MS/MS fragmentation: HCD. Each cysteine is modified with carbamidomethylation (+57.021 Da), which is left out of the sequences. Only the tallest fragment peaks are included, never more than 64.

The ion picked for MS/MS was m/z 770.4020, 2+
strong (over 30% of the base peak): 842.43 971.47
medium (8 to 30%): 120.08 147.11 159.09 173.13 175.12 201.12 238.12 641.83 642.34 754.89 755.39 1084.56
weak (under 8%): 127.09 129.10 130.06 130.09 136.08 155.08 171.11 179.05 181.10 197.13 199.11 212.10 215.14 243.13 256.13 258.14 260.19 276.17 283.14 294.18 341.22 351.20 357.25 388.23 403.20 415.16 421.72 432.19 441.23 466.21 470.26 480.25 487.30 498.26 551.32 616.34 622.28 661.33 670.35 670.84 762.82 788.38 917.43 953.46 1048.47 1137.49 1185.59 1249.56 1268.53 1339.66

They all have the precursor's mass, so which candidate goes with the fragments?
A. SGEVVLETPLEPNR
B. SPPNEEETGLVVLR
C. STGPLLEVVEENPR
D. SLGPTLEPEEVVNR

Answer: D
b and y ions that find a matching peak: 1 for A, 1 for B, 5 for C and 14 for D.

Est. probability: 99%
Fragment matches: {"127.09": "GP-CO internal", "155.08": "GP internal", "171.11": "LG internal", "173.13": "a2", "175.12": "y1", "181.10": "PT-H2O internal", "197.13": "TL-H2O internal", "199.11": "PT internal", "201.12": "b2", "215.14": "TL internal", "238.12": "GPT-H2O internal", "243.13": "LE internal", "256.13": "GPT internal", "258.14": "b3", "388.23": "y3", "421.72": "y7 2+", "441.23": "PTLE internal", "487.30": "y4", "551.32": "b6-H2O", "616.34": "y5", "641.83": "y11 2+", "642.34": "y11 2+ 13C", "661.33": "y12-H2O 2+", "670.35": "y12 2+", "842.43": "y7", "953.46": "y8-H2O", "971.47": "y8", "1084.56": "y9", "1185.59": "y10", "1339.66": "y12"}